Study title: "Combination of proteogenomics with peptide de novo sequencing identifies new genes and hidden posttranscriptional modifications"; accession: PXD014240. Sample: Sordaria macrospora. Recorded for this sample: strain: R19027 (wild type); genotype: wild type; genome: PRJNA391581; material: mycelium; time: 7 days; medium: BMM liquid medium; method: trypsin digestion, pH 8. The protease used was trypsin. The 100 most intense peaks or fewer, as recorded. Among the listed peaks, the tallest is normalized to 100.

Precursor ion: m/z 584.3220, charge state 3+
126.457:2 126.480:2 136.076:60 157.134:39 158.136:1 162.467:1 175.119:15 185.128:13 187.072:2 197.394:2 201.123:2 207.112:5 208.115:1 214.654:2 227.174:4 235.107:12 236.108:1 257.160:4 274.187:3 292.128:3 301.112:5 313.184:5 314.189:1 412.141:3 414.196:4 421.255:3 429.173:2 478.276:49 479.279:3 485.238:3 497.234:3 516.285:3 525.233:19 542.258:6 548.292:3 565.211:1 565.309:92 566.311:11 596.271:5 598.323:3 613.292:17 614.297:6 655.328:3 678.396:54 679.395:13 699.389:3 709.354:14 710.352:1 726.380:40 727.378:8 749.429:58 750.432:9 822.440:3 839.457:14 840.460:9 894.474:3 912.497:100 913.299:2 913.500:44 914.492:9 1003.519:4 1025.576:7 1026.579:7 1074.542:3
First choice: AIQGENIIYALSGFVR
How sure: confident, 99%
Lower-ranked matches: nothing close
PTMs: none; Molecular formula: C80H127N21O23; Calculated mass: 1749.9414 Da; Mass error: +1.6 ppm; Bond coverage: 12 of 15; From protein: 40S ribosomal protein S21 (SMACR_04909, A0A8S8ZQD3); Taxon: Sordaria macrospora; Observed mass: 1749.944 Da; Order not fixed by the main ion series: A1-I2, G4-N6
Assigned peaks: 912.497 -> y8, 565.309 -> y5, 136.076 -> imm. Y, 749.429 -> y7, 678.396 -> y6, 478.276 -> y4, 913.500 -> y8 isotope, 726.380 -> b7, 157.134 -> a2, 613.292 -> b6, 175.119 -> y1, 839.457 -> b8, 709.354 -> b7-NH3, 185.128 -> b2, 679.395 -> y6 isotope, 235.107 -> int(YA), 566.311 -> y5 isotope, 750.432 -> y7 isotope, 840.460 -> b8 isotope, 727.378 -> b7 isotope, 1025.576 -> y9, 1026.579 -> y9 isotope, 614.297 -> b6 isotope, 596.271 -> b6-NH3, 207.112 -> int(YA-CO), 313.184 -> b3, 301.112 -> int(GEN), 257.160 -> y2-NH3, 414.196 -> int(GENI), 227.174 -> int(II), 479.279 -> y4 isotope, 421.255 -> y3, 894.474 -> y8-H2O, 292.128 -> int(SGF), 822.440 -> b8-NH3, 274.187 -> y2, 429.173 -> int(QGEN), 201.123 -> int(LS), 187.072 -> int(GE), 710.352 -> b7-NH3 isotope, 314.189 -> b3 isotope, 208.115 -> int(YA-CO) isotope, 158.136 -> a2 isotope, 236.108 -> int(YA) isotope